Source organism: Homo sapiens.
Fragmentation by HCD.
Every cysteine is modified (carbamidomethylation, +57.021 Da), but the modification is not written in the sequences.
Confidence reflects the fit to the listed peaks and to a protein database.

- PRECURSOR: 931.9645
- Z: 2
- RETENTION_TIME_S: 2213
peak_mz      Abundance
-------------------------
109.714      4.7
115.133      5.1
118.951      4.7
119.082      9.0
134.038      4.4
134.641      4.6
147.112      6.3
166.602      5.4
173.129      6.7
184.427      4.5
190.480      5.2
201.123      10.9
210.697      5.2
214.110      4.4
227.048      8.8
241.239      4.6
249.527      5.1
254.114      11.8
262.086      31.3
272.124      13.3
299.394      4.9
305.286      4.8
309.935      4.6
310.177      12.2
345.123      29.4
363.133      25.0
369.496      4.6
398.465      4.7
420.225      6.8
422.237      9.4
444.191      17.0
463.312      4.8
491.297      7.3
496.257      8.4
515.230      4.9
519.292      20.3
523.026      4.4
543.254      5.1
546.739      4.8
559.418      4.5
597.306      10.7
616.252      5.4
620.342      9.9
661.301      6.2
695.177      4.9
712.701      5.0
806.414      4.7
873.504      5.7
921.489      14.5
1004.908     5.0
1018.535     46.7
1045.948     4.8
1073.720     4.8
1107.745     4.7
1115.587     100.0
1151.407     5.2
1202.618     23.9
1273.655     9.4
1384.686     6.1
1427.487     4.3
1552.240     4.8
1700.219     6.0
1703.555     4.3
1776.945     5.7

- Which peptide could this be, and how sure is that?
  TCTVQASPPPQVTWYK [high]

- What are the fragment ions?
  - y1, 147.11
- int(TV-CO), 173.13
- int(TV), 201.12
- b2, 262.09
- y2, 310.18
- b3-H2O, 345.12
- b3, 363.13
- int(PPPQ), 420.23
- int(PPQV), 422.24
- b4-H2O, 444.19
- y3, 496.26
- int(PPPQV), 519.29
- y4, 597.31
- int(PPPQVT), 620.34
- b6, 661.30
- y6-H2O, 806.41
- y7, 921.49
- y8, 1018.54
- y9, 1115.59
- y10, 1202.62
- y11, 1273.66
- y12-NH3, 1384.69

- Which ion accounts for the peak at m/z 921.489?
  Peak m/z 921.489 -> y7: the last 7 residues (PQVTWYK), charge 1+.

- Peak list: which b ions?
  b2, b3 and b6.

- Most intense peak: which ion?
  The peak at m/z 1115.587 is y9: the last 9 residues (PPPQVTWYK), charge 1+.